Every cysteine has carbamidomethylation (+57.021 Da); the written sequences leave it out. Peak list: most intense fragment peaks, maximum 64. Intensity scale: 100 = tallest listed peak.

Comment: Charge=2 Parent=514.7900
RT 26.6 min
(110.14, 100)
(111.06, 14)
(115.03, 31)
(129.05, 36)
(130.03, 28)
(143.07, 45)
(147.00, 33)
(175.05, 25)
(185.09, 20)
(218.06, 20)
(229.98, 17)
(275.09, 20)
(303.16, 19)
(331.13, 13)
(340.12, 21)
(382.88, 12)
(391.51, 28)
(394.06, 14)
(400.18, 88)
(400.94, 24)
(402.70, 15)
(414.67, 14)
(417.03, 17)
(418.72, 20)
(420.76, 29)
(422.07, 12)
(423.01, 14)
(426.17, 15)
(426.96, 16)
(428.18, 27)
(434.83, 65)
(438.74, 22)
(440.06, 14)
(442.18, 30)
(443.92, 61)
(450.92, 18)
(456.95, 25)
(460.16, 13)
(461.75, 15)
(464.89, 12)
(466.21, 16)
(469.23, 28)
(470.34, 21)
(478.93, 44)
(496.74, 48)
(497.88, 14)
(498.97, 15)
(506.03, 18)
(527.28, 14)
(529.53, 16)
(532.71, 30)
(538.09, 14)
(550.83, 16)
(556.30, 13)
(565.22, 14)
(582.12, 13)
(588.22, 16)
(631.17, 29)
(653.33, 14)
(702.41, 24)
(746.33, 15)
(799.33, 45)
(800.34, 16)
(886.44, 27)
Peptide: AASPNKELAK (99%)
Modifications: none | Elemental formula: C44H77N13O15 | Precursor error: -0.7 ppm | Matched intensity: 32% | Cleavages seen: 8 of 9 | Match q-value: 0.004 | Protein's organism: Escherichia coli | Peptide ends: one end was not made by the enzyme
What each peak is: 147.00: y1 +K; 218.06: y2 +A; 331.13: y3 +L; 460.16: y4 +E; 588.22: y5 +K; 702.41: y6 +N; 799.33: y7 +P; 400.18: y7²⁺; 886.44: y8 +S; 443.92: y8²⁺; 143.07: b2 +AA; 229.98: b3 +S; 129.05: y1-H2O; 115.03: a2; 506.03: precursor-H2O²⁺; 800.34: y7+i

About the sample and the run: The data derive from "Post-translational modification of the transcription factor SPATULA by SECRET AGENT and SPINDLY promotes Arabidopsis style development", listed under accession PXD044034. The sample under study is from Arabidopsis thaliana. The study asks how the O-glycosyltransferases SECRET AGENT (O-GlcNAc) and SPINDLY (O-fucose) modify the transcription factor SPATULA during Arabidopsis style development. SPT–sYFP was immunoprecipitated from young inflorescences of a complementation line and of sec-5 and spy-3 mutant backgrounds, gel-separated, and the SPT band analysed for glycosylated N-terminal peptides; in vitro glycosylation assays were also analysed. Proteins were subjected to digestion with trypsin. Instrument: Orbitrap Fusion; fragmentation: HCD. Fragment tolerance: 0.5 m/z.